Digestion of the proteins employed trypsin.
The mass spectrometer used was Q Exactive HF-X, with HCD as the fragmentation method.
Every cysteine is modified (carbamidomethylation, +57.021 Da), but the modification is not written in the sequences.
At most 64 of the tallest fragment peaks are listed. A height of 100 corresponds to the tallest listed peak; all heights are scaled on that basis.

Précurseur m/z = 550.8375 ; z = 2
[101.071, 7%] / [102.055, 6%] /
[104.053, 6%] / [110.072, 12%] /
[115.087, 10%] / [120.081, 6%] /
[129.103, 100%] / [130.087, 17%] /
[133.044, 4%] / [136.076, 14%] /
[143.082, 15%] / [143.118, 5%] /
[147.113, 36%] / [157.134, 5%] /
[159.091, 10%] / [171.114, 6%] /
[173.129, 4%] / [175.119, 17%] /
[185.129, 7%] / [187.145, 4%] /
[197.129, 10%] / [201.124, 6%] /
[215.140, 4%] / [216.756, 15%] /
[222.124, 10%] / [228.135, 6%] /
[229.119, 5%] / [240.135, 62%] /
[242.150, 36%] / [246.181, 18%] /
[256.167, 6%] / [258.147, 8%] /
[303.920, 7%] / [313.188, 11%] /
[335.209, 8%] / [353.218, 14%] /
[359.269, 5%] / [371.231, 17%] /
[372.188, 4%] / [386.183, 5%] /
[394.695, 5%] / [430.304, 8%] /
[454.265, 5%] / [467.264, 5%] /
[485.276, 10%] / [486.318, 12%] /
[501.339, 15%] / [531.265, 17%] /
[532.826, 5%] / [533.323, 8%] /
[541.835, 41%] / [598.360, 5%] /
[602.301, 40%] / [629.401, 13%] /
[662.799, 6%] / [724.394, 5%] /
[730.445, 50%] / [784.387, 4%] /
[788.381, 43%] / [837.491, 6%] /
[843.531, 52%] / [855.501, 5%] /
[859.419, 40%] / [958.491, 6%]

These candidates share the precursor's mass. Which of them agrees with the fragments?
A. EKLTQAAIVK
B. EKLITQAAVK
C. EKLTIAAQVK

Candidate A.

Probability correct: 0.99
Explained peaks: {"immonium Q": 101.071, "a1": 102.055, "internal-AA-CO": 115.087, "y1-H2O": 129.103, "y1-NH3": 130.087, "internal-AA": 143.082, "y1": 147.113, "internal-AI-CO": 157.134, "internal-AI": 185.129, "internal-LT-CO": 187.145, "internal-LT-H2O": 197.129, "internal-LT": 215.140, "b2-H2O": 240.135, "y2": 246.181, "internal-AAI": 256.167, "b2": 258.147, "b3-H2O": 353.218, "y3": 359.269, "b3": 371.231, "internal-TQAA": 372.188, "y4": 430.304, "b4-H2O": 454.265, "y9^2": 486.318, "y5": 501.339, "precursor-H2O^2": 541.835, "y6": 629.401, "b7-H2O": 724.394, "y7": 730.445, "b8-H2O": 837.491, "y8": 843.531, "b8": 855.501}